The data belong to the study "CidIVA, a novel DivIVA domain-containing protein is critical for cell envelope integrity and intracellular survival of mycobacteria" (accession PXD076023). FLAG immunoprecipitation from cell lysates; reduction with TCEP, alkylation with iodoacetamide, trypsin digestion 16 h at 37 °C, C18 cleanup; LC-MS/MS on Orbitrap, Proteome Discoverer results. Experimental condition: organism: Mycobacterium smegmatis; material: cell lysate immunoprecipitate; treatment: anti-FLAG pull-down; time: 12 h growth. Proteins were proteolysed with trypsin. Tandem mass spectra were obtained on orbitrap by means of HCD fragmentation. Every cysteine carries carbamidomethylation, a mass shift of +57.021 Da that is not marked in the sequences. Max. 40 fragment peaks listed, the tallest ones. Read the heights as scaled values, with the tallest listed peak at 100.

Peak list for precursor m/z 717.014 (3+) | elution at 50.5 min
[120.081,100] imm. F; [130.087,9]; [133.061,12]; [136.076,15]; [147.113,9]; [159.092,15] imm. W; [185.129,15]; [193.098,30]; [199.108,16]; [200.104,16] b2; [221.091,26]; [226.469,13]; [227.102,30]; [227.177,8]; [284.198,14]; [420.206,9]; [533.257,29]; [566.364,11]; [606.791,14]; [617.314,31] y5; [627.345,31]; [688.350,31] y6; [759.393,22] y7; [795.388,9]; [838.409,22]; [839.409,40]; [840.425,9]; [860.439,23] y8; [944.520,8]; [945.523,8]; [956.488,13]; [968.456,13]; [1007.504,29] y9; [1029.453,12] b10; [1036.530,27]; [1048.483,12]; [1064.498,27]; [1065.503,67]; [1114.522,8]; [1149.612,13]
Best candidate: AQAESEGLDQIFTAAGAQWR, 90%
Calculated mass: 2148.0236 Da
Explained intensity: 33%
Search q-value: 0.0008
Stretches of unproven order: A1-Q2, A3-Q10, G16-R20